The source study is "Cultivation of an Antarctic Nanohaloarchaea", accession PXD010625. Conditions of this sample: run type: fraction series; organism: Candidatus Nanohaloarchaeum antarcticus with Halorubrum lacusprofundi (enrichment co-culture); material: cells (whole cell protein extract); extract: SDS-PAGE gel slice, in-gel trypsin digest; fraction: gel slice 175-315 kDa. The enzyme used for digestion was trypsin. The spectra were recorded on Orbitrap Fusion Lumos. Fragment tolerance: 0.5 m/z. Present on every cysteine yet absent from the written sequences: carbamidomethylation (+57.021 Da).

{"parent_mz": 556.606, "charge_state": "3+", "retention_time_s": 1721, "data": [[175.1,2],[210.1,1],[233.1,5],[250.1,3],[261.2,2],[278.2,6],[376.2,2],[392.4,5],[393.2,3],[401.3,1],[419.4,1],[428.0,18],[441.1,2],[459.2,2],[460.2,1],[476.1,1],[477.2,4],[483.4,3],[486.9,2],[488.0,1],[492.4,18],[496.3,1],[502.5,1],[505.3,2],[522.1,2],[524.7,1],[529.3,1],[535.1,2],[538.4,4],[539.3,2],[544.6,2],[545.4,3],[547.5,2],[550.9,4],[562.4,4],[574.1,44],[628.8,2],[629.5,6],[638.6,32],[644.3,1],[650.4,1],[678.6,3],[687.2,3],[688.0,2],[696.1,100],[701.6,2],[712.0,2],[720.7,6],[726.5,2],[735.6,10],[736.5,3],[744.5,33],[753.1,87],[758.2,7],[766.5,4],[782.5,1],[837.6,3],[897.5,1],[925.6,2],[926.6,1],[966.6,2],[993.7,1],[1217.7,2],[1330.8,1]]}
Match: YNDEYEAPRELIR
Match confidence: almost certain, 99%
Mods: none
Formula: C73H110N20O25
Theoretical neutral mass: 1666.7951 Da
Bonds covered: 8 of 12
Stretches of unproven order: P8-I12
Ion assignments: y1 at 175.1, a2 at 250.1, b2-NH3 at 261.2, b2 at 278.2, b3-NH3 at 376.2, y6++ at 392.4, y7++ at 428.0, y8++ at 492.4, b4-NH3 at 505.3, parent-H2O+++ at 550.9, y9++ at 574.1, y10-H2O++ at 629.5, y10++ at 638.6, y11++ at 696.1, y12++ at 753.1, y6-NH3 at 766.5